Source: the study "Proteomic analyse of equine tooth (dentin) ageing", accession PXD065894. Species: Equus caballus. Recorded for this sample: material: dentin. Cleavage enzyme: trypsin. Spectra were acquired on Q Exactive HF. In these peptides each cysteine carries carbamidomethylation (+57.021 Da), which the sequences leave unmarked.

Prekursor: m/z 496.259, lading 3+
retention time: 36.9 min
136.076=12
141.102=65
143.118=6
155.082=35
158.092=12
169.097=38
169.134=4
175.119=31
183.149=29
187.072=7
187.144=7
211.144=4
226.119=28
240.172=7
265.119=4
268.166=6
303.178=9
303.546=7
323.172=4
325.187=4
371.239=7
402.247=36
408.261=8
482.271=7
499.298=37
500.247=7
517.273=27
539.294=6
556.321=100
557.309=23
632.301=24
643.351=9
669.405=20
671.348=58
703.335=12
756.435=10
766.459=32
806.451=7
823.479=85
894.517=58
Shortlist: {"RTLGENIADN[Deamidated]GGLR": 0.99}
Chemical formula: C60H103N21O23
Intensity explained: 28%
Bonds covered: 8 of 13
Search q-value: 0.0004
Source protein: Phosphate regulating endopeptidase X-linked (PHEX, F6ZQA0)
Organism: Equus caballus
Fragment assignments: {"y1-NH3": 158.092, "y1": 175.119, "b3": 371.239, "y4": 402.247, "y5-NH3": 500.247, "y5": 517.273, "b5-H2O": 539.294, "b5": 557.309, "y6": 632.301, "a6": 643.351, "b6": 671.348, "y7": 703.335}